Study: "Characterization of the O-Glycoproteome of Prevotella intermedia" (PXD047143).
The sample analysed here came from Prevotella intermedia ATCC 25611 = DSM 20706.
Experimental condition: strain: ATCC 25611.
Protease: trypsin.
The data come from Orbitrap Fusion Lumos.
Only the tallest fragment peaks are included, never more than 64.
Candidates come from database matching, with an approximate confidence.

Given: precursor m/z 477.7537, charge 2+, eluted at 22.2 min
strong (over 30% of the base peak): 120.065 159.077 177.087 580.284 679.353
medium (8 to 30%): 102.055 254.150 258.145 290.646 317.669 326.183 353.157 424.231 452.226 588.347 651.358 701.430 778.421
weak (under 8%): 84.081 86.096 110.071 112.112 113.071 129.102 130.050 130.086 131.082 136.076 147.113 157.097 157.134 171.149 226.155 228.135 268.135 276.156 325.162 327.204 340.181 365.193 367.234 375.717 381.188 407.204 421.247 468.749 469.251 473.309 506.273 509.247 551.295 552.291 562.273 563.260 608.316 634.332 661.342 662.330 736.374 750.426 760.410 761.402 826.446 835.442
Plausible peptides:
1. AGSHVQVVGT (confidence 99%)
Modified residues: none
Formula: C40H67N13O14
Mass error: -0.2 ppm
Intensity explained: 78%
Bonds covered: 7 of 9
Precursor neutral mass: 953.493 Da
Order not shown by the fragments: A1-G2, S3-H4
Peak identities: y1-H2O 102.055, imm(H) 110.071, y1 120.065, int VG-CO 129.102, int VG 157.097, y2-H2O 159.077, y2 177.087, int VQ 228.135, y3-H2O 258.145, y3 276.156, b6²⁺ 290.646, a4 325.162, int VQV 327.204, b7²⁺ 340.181, b4 353.157, int HVQ 365.193, int GSHV 381.188, a5 424.231, b5 452.226, parent-H2O²⁺ 468.749, a6 552.291, b6-H2O 562.273, b6-NH3 563.260, b6 580.284, a7 651.358, b7-H2O 661.342, b7-NH3 662.330, b7 679.353, a8 750.426, b8-H2O 760.410, b8-NH3 761.402, b8 778.421, y8 826.446, b9 835.442